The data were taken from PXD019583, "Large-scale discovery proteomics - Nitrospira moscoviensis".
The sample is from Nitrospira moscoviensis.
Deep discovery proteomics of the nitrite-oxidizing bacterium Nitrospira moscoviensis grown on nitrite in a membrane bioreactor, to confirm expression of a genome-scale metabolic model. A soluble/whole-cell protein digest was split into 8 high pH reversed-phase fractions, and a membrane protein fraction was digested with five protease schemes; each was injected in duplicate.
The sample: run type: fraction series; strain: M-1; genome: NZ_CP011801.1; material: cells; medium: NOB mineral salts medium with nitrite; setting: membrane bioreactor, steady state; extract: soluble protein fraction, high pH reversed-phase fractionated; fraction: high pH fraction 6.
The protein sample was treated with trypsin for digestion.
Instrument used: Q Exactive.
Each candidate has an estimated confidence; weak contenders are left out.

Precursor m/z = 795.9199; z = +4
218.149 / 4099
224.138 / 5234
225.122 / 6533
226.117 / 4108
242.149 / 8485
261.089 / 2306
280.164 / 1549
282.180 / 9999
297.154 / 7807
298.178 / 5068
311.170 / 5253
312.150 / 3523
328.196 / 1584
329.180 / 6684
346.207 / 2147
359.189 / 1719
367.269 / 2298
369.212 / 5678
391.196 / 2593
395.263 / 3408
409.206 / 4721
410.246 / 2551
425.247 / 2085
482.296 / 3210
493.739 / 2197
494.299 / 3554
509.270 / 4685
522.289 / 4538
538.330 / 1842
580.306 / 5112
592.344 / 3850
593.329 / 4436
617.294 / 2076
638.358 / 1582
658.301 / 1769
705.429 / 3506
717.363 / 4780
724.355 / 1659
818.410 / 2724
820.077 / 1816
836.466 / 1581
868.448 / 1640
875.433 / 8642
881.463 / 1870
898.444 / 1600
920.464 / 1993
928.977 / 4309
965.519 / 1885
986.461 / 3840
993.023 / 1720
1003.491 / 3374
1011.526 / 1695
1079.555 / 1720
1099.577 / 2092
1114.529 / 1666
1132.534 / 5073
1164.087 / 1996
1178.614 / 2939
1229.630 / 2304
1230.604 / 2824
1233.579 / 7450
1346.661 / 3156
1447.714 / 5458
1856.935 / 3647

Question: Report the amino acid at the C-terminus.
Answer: K (lysine).

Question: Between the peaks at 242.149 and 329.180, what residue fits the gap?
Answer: The step is 87.031; serine (S) has residue mass 87.032 and matches it.

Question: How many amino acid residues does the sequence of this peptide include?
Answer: Number of residues: 30.

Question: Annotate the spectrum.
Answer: [(218.149, "y2+ +AK"), (346.207, "y3+ +Q"), (509.270, "y4+ +Y"), (580.306, "y5+ +A"), (717.363, "y6+ +H"), (359.189, "y6++"), (818.410, "y7+ +T"), (875.433, "y8+ +G"), (1003.491, "y9+ +Q"), (1132.534, "y10+ +E"), (1233.579, "y11+ +T"), (617.294, "y11++"), (1346.661, "y12+ +L"), (1447.714, "y13+ +T"), (724.355, "y13++"), (1856.935, "y17+"), (928.977, "y17++"), (993.023, "y18++ +K"), (1099.577, "y21++ +GGV"), (1164.087, "y22++ +E"), (1229.630, "y23++ +M"), (820.077, "y23+++"), (881.463, "y25+++ +AL"), (242.149, "b2+ +QL"), (329.180, "b3+ +S"), (328.196, "y3-H2O+"), (986.461, "y9-NH3+"), (493.739, "y9-NH3++"), (1114.529, "y10-H2O+"), (920.464, "y17-NH3++"), (224.138, "b2-H2O+"), (225.122, "b2-NH3+"), (311.170, "b3-H2O+"), (312.150, "b3-NH3+"), (409.206, "b4-NH3+"), (522.289, "b5-NH3+"), (592.344, "b6-H2O+"), (593.329, "b6-NH3+"), (705.429, "b7-H2O+"), (836.466, "b8-H2O+"), (965.519, "b9-H2O+"), (1079.555, "b11-H2O+"), (1178.614, "b12-H2O+"), (226.117, "int. PQ"), (261.089, "int. ME"), (282.180, "int. PLA"), (297.154, "int. PQA"), (369.212, "int. SPLA"), (395.263, "int. PLAL"), (425.247, "int. KPQA")]

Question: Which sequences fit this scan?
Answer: QLSPLALMEGGVKPQAITLTEQGTHAYQAK (prob. 99%)

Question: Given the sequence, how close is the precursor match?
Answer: Theoretical m/z = 795.9235, thus error = -4.5 ppm.

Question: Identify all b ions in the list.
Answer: b2 and b3.

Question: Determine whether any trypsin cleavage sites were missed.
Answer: No missed sites.